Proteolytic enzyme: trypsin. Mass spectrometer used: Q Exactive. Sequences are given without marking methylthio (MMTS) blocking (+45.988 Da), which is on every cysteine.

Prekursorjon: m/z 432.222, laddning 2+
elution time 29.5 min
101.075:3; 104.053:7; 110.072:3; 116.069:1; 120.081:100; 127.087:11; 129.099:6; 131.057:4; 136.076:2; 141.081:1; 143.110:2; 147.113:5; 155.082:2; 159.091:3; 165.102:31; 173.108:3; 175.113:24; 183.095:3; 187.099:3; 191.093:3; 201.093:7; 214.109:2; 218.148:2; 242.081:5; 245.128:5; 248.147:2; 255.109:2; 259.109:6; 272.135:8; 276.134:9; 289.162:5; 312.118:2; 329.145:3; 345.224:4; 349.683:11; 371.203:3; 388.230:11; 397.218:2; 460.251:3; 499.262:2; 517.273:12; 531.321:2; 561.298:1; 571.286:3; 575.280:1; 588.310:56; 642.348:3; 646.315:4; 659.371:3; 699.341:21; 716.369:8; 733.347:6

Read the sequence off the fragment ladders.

Neutral mass 862.429 Da (precursor m/z 432.222, 2+).

Take water plus a proton (19.018) as the start and read the y series from the C-terminus:
y2 289.162: +270.144 = perhaps N + R (order unknown)
y3 388.230: +99.068 = V
y4 517.273: +129.043 = E
y5 588.310: +71.037 = A
y6 716.369: +128.059 = Q
Delta mass, final y ion to intact peptide (MH+): 147.07 = F

Beginning at a proton (1.007), read the b ions from the N-terminus:
b2 276.134: +275.127 = perhaps F + Q, or K + M(+15.99) (order unknown)
b? 575.280: +299.146 = perhaps L/I + W (order unknown)
Subtract the last b ion from the whole peptide (MH+, less water): 270.15 = perhaps N + R (order unknown)

From these steps alone: FQAEV<gap 270.144>.

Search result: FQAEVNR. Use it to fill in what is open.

270.144 = NR (calculated 270.144)
Whole peptide: calculated 862.430 Da, measured 862.429.

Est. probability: 0.99
Assigned peaks: 120.08 [F immonium], 259.11 [b2-NH3], 272.14 [y2-NH3], 276.13 [b2], 289.16 [y2], 329.15 [int. QAE], 349.68 [y6-H2O^2], 371.20 [y3-NH3], 388.23 [y3], 499.26 [y4-H2O], 517.27 [y4], 571.29 [y5-NH3], 575.28 [b5], 588.31 [y5], 699.34 [y6-NH3], 716.37 [y6]